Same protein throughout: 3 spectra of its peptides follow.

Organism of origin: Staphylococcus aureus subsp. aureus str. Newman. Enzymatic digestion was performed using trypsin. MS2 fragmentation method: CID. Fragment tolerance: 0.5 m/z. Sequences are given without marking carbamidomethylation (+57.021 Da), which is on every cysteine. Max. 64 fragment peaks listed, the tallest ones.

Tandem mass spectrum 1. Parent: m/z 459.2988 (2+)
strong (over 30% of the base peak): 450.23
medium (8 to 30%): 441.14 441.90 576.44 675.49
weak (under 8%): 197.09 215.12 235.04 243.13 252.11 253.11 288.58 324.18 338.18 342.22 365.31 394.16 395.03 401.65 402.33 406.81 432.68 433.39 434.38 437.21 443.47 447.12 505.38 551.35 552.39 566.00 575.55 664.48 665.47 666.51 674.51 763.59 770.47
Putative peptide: EIVAALR[Label:13C(6)15N(4)]K[Label:13C(6)15N(2)] (confidence 0.99)
Assignments: 450.23: precursor-H2O++, 675.49: y6, 576.44: y5, 338.18: y6++, 505.38: y4, 215.12: a2, 243.13: b2, 434.38: y3, 395.03: y7++, 324.18: b3-H2O

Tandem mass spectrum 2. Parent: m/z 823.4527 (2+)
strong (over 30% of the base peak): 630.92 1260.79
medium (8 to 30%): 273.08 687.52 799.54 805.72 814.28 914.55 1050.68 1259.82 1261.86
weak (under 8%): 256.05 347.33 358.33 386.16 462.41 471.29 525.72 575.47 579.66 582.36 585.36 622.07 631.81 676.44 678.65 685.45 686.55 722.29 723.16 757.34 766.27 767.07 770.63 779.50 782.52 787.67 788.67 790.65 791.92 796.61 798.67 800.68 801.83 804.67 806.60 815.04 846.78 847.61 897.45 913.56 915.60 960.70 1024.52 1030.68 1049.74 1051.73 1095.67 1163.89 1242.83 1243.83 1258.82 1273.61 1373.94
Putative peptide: NSAIPLK[Label:13C(6)15N(2)]DLTNTNAR[Label:13C(6)15N(4)] (confidence 0.99)
Assignments: 1260.79: y11, 630.92: y11++, 914.55: y8, 1261.86: y11 13C, 1259.82: b12-NH3, 799.54: y7, 687.52: y12++, 273.08: b3, 814.28: precursor-H2O++, 1050.68: y9, 686.55: y6, 622.07: y11-H2O++, 386.16: b4, 1242.83: y11-H2O, 1163.89: y10, 800.68: y7 13C, 847.61: b8, 585.36: y5, 782.52: y7-NH3, 915.60: y8 13C, 1051.73: y9 13C

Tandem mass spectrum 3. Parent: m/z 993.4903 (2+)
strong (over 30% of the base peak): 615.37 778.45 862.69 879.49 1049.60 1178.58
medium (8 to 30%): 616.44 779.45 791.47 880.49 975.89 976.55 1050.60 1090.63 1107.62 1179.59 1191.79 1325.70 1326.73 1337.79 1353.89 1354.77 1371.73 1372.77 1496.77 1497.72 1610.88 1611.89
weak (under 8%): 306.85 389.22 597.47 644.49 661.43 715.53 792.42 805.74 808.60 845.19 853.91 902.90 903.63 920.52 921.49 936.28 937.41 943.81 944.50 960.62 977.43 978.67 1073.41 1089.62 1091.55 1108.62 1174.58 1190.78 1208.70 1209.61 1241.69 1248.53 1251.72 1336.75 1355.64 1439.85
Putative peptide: VYLNGNFEGITYPESFK[Label:13C(6)15N(2)] (confidence 0.99)
Assignments: 615.37: y5, 879.49: y7, 1049.60: y9, 862.69: y15++, 778.45: y6, 1178.58: y10, 880.49: y7 13C, 1371.73: b12, 1354.77: b12-NH3, 1325.70: y11, 1050.60: y9 13C, 1090.63: b10-NH3, 1179.59: y10 13C, 616.44: y5 13C, 1326.73: y11 13C, 976.55: b9-H2O, 1496.77: y13, 1372.77: b12 13C, 1107.62: b10, 1497.72: y13 13C, 1610.88: y14, 779.45: y6 13C, 791.47: b7-NH3, 1611.89: y14 13C, 1089.62: b10-H2O, 920.52: b8-NH3, 389.22: y3, 1108.62: b10 13C, 597.47: y5-H2O, 1208.70: b11, 644.49: b6-NH3, 1091.55: b10-NH3 13C, 921.49: b8-NH3 13C, 1439.85: y12, 1190.78: b11-H2O, 661.43: b6, 1355.64: b12-NH3 13C, 792.42: b7-NH3 13C

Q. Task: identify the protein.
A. 2,3,4,5-tetrahydropyridine-2,6-dicarboxylate N-acetyltransferase (dapH, A6QGU8).

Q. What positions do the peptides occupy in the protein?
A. VYLNGNFEGITYPESFK (25-41), NSAIPLKDLTNTNAR (80-94), EIVAALRK (229-236).

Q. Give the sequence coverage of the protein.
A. Out of 239 residues, 40; that is 17%.